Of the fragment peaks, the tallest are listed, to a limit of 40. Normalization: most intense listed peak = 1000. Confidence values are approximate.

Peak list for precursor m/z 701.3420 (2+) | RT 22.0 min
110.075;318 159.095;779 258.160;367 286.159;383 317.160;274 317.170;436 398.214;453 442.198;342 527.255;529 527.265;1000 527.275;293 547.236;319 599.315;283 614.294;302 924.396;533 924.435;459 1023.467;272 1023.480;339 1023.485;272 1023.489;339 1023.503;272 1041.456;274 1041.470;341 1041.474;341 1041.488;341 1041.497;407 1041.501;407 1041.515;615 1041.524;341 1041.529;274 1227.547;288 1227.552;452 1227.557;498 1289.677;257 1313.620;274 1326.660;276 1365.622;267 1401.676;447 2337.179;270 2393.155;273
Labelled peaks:
398.21  b3
527.27  b4
614.29  b11 2+
924.44  b9-H2O
1023.49  b10-H2O
1041.50  b10
1227.56  b11
1326.66  b12
1401.68  precursor
Candidates:
1) LFHEPGSSSVWVG [probable, 90%]
PTMs: none
Formula: C65H92N16O19
Calculated monoisotopic mass: 1400.6725 Da
Precursor error: -2.2 ppm
Protein: Semaphorin-7A (SEMA7A, O75326)
Location: 78-90
Precursor neutral mass: 1400.669 Da

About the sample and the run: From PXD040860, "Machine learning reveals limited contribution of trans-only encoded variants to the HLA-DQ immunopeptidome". Sample organism: Homo sapiens. Sample details: run type: fraction series; strain: IHW09052; material: HLA-homozygous B lymphoblastoid cells; medium: RPMI with 15% fetal bovine serum and sodium pyruvate; extract: HLA-DQ-bound peptides (SPVL3 antibody affinity eluate); fraction: RP-HPLC fraction 22. Digestion: none; peptides measured without protease treatment. Tandem mass spectra were obtained on TripleTOF 5600.